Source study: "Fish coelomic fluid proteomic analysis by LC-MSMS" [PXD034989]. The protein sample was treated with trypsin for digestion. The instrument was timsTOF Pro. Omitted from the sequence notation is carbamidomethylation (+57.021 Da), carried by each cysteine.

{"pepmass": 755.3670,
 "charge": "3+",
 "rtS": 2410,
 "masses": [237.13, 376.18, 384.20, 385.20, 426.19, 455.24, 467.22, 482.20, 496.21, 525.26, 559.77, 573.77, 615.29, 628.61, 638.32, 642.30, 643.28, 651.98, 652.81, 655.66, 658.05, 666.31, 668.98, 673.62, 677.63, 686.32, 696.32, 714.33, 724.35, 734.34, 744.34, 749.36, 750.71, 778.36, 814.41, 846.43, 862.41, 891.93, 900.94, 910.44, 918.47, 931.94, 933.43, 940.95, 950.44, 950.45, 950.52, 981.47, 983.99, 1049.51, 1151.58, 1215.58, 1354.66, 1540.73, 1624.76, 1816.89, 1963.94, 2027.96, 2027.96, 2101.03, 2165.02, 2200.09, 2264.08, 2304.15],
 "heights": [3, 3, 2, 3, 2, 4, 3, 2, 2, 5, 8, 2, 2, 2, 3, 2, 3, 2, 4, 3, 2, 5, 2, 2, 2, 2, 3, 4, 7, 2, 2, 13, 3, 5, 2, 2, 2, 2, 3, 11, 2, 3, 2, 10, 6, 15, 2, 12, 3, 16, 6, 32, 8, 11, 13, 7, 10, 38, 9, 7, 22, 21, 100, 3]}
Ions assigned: 237.13 [b2] | 384.20 [b3] | 455.24 [b4] | 525.26 [b10²⁺] | 559.77 [y9²⁺] | 724.35 [y6] | 749.36 [parent-H2O³⁺] | 778.36 [b7] | 846.43 [y7-CH4SO] | 891.93 [b16²⁺] | 910.44 [y7] | 931.94 [y17-H2O²⁺] | 940.95 [y17²⁺] | 950.45 [b9] | 981.47 [y8] | 1049.51 [b10] | 1151.58 [y10-CH4SO] | 1215.58 [y10] | 1354.66 [b13] | 1540.73 [b14] | 1816.89 [y17-CH4SO] | 2027.96 [y18] | 2165.02 [y19] | 2264.08 [parent]
Sequences that fit:
- VHFAGEHTAVPHAWIETSM(+15.99)K | secure, 99%
Modifications: oxidation on M19 | Error: -2.3 ppm | Share of listed intensity explained: 63% | Backbone bonds with an ion: 12 of 19 | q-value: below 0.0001 | Measured neutral mass: 2263.079 Da